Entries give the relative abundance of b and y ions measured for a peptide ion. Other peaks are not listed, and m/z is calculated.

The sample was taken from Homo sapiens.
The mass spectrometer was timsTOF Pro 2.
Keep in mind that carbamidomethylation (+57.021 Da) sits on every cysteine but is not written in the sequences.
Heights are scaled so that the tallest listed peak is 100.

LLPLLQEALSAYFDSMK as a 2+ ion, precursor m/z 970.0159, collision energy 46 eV
324.228 / 48% [b3+]
365.185 / 27% [y3+]
437.312 / 100% [b4+]
480.212 / 8% [y4+]
550.396 / 31% [b5+]
627.281 / 52% [y5+]
678.455 / 11% [b6+]
790.344 / 22% [y6+]
861.381 / 8% [y7+]
878.535 / 26% [b8+]
948.413 / 21% [y8+]
1061.497 / 28% [y9+]
1132.534 / 40% [y10+]
1261.577 / 9% [y11+]

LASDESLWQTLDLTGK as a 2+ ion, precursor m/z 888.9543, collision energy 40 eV
204.134 / 42% [y2+]
272.160 / 59% [b3+]
305.182 / 36% [y3+]
387.187 / 48% [b4+]
418.266 / 76% [y4+]
516.230 / 50% [b5+]
533.293 / 100% [y5+]
603.262 / 23% [b6+]
646.377 / 20% [y6+]
716.346 / 36% [b7+]
747.425 / 50% [y7+]
875.483 / 63% [y8+]
1030.484 / 22% [b9+]
1061.563 / 41% [y9+]
1261.679 / 44% [y11+]

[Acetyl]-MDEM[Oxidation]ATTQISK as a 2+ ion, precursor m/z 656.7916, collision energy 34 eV
234.145 / 30% [y2+]
289.085 / 70% [b2+]
347.229 / 45% [y3+]
418.128 / 52% [b3+]
475.287 / 28% [y4+]
565.163 / 59% [b4+]
576.335 / 79% [y5+]
636.200 / 61% [b5+]
677.383 / 67% [y6+]
748.420 / 88% [y7+]
895.455 / 100% [y8+]
1024.498 / 41% [y9+]
1139.525 / 11% [y10+]

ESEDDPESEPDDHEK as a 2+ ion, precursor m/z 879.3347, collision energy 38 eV
346.124 / 82% [b3+]
461.151 / 64% [b4+]
576.178 / 72% [b5+]
740.321 / 74% [y6+]
802.274 / 100% [b7+]
869.364 / 46% [y7+]
956.396 / 22% [y8+]
1182.491 / 78% [y10+]